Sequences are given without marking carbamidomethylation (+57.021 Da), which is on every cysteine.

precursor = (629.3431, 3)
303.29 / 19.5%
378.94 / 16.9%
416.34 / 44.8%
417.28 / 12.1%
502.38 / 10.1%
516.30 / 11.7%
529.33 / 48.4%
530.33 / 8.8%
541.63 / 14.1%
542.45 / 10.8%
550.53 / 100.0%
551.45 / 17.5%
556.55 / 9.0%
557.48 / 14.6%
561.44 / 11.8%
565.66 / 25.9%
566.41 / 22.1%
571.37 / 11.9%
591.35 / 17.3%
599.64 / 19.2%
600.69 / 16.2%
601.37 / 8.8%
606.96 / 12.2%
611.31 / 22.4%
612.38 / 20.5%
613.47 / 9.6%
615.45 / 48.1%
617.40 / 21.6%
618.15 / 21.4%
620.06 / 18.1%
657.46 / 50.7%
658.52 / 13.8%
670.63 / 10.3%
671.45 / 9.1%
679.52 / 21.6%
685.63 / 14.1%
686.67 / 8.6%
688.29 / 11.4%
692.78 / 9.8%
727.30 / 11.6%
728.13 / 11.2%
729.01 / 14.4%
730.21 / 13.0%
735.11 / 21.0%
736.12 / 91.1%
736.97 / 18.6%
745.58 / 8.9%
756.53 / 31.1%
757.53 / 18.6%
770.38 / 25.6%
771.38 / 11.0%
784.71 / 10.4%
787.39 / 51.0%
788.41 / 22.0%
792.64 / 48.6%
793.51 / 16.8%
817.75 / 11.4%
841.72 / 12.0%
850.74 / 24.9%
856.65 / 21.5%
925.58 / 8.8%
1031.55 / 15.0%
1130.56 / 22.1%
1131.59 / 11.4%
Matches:
1. QQRM[+15.9949]DLLVVEEILQR: 98%
PTMs: oxidation on M4; Molecular formula: C80H140N24O26S; Calculated monoisotopic mass: 1885.0091 Da; Measured neutral mass: 1885.007 Da; Order taken from the database: Q1-V9
Interpreted peaks:
- 550.53: b9^2
- 736.12: b12^2
- 787.39: y6
- 792.64: b13^2
- 529.33: y4
- 416.34: y3
- 770.38: b6-18 or y6-17
- 679.52: b11^2
- 856.65: b14^2
- 303.29: y2
- 417.28: y3 M+1
- 530.33: y4 M+1

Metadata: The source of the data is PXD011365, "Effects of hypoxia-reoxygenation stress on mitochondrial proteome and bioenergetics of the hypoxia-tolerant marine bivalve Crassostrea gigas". The sample comes from Magallana gigas. Enzyme used for proteolysis: trypsin. Fragment m/z values are accurate only to about 0.5.